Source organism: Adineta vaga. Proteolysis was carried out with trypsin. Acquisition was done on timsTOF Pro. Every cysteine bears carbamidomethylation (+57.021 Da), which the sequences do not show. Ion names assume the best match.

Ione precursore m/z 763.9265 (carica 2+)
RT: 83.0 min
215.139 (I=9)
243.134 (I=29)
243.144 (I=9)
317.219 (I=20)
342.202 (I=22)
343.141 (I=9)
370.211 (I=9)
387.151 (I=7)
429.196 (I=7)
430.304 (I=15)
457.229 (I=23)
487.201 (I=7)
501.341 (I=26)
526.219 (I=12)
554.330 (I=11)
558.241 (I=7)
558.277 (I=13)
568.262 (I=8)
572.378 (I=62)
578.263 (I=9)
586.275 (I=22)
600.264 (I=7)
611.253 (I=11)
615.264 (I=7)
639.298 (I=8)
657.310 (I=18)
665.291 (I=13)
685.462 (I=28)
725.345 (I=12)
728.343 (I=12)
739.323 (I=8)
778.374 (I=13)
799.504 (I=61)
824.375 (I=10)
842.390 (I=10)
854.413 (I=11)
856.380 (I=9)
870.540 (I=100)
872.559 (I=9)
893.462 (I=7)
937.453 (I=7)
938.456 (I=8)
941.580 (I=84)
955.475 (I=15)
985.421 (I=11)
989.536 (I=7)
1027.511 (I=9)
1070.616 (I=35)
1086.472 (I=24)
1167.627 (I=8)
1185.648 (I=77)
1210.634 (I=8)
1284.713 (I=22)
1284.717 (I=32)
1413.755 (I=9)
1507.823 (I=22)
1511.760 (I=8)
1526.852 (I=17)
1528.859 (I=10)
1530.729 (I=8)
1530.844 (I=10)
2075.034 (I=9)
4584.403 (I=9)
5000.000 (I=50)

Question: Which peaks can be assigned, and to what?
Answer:
215.139 → a(2)
243.134 → b(2)
317.219 → y(3)
342.202 → b(3)
370.211 → int(AANL)
387.151 → int(DEAA)
430.304 → y(4)
457.229 → b(4)
501.341 → y(5)
558.277 → a(5)
568.262 → b(5)-18
572.378 → y(6)
586.275 → b(5)
639.298 → b(6)-18
657.310 → b(6)
685.462 → y(7)
728.343 → b(7)
799.504 → y(8)
824.375 → b(8)-18
842.390 → b(8)
870.540 → y(9)
938.456 → b(9)-17
941.580 → y(10)
955.475 → b(9)
1070.616 → y(11)
1185.648 → y(12)
1210.634 → b(12)
1284.717 → y(13)
1413.755 → y(14)
1526.852 → p

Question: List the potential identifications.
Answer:
1) LEVDEAANLAALLGK - very high, 99%
Likely interfering peptide: LDLVTEMLNCYR (2+), giving y(5) 725.345, y(6) 856.380, y(7) 985.421, y(8) 1086.472